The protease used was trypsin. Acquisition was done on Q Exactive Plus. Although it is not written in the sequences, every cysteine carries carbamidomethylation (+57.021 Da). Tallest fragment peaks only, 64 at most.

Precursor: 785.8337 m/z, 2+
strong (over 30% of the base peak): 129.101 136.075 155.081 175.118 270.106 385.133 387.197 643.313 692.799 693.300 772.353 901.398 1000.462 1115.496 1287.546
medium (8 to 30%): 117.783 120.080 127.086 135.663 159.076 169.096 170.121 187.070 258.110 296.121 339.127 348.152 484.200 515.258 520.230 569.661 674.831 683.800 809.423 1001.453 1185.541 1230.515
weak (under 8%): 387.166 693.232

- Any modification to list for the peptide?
  Nope.

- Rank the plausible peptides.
  ADPGDDVEEQQPDR
Assignment confidence: high

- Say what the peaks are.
  175.12 (y(1) +R), 387.20 (y(3) +PD), 515.26 (y(4) +Q), 643.31 (y(5) +Q), 772.35 (y(6) +E), 901.40 (y(7) +E), 1000.46 (y(8) +V), 1115.50 (y(9) +D), 1230.52 (y(10) +D), 1287.55 (y(11) +G), 692.80 (y(12)^2 +P), 187.07 (b(2) +AD), 683.80 (y(12)-H2O^2), 159.08 (a(2)), 127.09 (internal-PG-CO), 155.08 (internal-PG), 270.11 (internal-DPG), 385.13 (internal-DPGD), 484.20 (internal-PGDDV), 693.30 (y(12)^2 13C)

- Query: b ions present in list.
  b2.